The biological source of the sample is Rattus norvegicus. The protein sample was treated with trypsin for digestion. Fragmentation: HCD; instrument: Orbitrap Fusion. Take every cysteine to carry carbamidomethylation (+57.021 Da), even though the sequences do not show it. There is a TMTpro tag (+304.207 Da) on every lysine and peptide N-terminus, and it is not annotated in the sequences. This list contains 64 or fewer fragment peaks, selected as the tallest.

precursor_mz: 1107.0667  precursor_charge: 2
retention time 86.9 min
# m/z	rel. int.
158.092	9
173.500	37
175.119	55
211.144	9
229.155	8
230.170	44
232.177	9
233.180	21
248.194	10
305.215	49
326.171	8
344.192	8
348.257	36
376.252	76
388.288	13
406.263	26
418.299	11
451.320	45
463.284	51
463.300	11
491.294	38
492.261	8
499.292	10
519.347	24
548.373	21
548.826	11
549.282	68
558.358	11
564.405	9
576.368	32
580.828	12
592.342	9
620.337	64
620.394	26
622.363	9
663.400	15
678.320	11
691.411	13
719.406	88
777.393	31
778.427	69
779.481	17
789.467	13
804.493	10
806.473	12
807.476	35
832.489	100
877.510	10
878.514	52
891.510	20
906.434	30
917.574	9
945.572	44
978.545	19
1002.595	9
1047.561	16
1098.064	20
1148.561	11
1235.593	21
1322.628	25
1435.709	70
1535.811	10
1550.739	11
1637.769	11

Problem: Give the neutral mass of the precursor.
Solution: 2212.119 Da, i.e. (m/z − 1.00728) × 2.

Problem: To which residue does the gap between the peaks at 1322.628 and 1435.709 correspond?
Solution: Observed 113.081, residue mass 113.084, matched to leucine or isoleucine (L/I).

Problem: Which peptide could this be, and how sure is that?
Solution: ASLSDLSSLEEVEGMSVR
Match probability: 99%
Could also be: none in contention

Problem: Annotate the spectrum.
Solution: 158.092 [y1-17] | 175.119 [y1] | 305.215 [cleaved tag] | 344.192 [y3-17] | 348.257 [a1] | 376.252 [b1] | 463.284 [b2] | 492.261 [y4] | 548.373 [a3] | 549.282 [y5] | 558.358 [b3-18] | 576.368 [b3] | 663.400 [b4] | 678.320 [y6] | 777.393 [y7] | 778.427 [b5] | 891.510 [b6] | 906.434 [y8] | 978.545 [b7] | 1047.561 [b8-18] | 1098.064 [precursor-18^2] | 1148.561 [y10] | 1235.593 [y11] | 1322.628 [y12] | 1435.709 [y13] | 1535.811 [b12] | 1550.739 [y14] | 1637.769 [y15]

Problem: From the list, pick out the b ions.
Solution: b1, b2, b3, b4, b5, b6, b7 and b12.

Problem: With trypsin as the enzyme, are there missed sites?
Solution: No, none.

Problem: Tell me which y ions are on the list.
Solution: y1, y4, y5, y6, y7, y8, y10, y11, y12, y13, y14 and y15.

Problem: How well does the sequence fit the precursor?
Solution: Calculated m/z: 1107.0682; error: -1.3 ppm.